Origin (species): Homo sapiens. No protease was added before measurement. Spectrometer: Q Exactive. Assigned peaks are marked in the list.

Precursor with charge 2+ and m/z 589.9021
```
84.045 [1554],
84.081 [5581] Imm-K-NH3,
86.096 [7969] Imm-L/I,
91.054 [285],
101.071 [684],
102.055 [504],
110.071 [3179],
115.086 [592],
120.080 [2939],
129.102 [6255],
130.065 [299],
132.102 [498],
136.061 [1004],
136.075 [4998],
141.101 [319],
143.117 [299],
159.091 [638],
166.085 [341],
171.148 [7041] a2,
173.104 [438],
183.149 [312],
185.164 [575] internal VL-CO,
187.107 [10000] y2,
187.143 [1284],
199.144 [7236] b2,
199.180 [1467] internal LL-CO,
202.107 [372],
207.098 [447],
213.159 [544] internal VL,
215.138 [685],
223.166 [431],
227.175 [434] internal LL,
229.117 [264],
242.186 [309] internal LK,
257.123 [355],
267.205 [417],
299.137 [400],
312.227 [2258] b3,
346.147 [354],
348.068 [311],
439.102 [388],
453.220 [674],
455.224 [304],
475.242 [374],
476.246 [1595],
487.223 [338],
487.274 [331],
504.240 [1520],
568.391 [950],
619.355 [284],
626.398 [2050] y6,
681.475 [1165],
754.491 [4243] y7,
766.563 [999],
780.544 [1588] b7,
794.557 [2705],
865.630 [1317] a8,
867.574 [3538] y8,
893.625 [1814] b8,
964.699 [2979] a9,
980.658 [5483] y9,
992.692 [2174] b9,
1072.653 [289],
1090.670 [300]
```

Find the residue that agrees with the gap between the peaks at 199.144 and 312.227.
The distance between the peaks is 113.083, which fits the residue mass of leucine or isoleucine (L/I), 113.084.

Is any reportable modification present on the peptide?
No, none.

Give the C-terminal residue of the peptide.
A, alanine.

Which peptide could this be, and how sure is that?
1) VVLLKARLVPA (99%)

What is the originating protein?
Protein FAM171B (FAM171B, Q6P995), residues 18 to 28.

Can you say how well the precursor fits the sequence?
Calc. m/z 589.9028, error -1.2 ppm.

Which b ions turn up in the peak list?
b2, b3, b7, b8 and b9.

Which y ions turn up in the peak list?
y2, y6, y7, y8 and y9.